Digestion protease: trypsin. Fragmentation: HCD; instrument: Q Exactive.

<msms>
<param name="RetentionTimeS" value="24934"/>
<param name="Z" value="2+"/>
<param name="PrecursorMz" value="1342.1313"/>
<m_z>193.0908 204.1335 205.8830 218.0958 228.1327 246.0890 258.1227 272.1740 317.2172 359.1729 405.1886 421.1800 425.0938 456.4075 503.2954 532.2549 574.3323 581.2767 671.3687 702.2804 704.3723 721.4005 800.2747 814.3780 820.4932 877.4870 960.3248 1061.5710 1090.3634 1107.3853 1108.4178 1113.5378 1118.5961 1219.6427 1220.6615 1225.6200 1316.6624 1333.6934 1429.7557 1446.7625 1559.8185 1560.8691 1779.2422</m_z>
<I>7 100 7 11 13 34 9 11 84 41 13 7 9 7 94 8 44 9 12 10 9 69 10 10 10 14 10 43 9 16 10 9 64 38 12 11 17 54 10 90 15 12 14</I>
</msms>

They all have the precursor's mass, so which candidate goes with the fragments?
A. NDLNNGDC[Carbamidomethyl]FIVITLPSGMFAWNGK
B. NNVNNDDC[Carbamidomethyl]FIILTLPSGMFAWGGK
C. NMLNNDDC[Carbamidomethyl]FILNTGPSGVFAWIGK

Option C, NMLNNDDC[Carbamidomethyl]FILNTGPSGVFAWIGK. Matched b and y ion counts: 1 for A, 1 for B and 14 for C.

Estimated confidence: 99%
Annotated peaks: y2 at 204.1335 | a2 at 218.0958 | int(LN) at 228.1327 | b2 at 246.0890 | int(AW) at 258.1227 | y3 at 317.2172 | b3 at 359.1729 | int(FAW) at 405.1886 | y4 at 503.2954 | y5 at 574.3323 | b6 at 702.2804 | y6-NH3 at 704.3723 | y6 at 721.4005 | y8 at 877.4870 | y10 at 1061.5710 | b9-NH3 at 1107.3853 | y11 at 1118.5961 | y12 at 1219.6427 | y13-NH3 at 1316.6624 | y13 at 1333.6934 | y14 at 1446.7625